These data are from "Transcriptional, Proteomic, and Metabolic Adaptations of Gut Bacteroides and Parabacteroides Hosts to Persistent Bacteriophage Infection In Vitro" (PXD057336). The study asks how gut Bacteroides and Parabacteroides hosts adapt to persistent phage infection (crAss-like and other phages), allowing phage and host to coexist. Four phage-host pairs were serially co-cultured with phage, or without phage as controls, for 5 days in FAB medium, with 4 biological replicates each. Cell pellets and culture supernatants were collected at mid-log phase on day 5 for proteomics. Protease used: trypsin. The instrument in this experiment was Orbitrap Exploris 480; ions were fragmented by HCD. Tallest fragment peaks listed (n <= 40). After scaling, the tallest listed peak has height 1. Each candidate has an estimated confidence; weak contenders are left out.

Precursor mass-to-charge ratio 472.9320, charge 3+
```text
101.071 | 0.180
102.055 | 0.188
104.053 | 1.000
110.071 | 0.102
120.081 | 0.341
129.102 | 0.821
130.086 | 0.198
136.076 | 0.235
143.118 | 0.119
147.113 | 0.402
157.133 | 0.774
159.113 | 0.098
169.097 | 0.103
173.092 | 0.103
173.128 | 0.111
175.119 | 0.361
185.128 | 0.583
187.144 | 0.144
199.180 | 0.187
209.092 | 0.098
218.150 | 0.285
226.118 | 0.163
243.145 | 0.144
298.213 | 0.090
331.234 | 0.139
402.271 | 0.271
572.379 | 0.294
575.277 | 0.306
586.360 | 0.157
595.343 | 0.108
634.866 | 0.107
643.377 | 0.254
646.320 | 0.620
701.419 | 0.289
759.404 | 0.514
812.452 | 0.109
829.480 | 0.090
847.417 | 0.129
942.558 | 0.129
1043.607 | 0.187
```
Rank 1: MNKTLQEGIALAK
Confidence: near certain
Modified residues: none
Elemental formula: C61H109N17O19S
Theoretical neutral mass: 1415.7806 Da
Intensity explained: 49%
Cleavages seen: 11 of 12
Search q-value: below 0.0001
Neutral mass: 1415.774 Da
Ions assigned: y1 147.113, y2 218.150, y3 331.234, y4 402.271, y6 572.379, y7 701.419, y8 829.480, y9 942.558, y10 1043.607, y11++ 586.360, y12++ 643.377, y1-H2O 129.102, y1-NH3 130.086, y8-NH3 812.452, y12-NH3++ 634.866, int IAL 298.213, immonium Q 101.071, immonium E 102.055, immonium M 104.053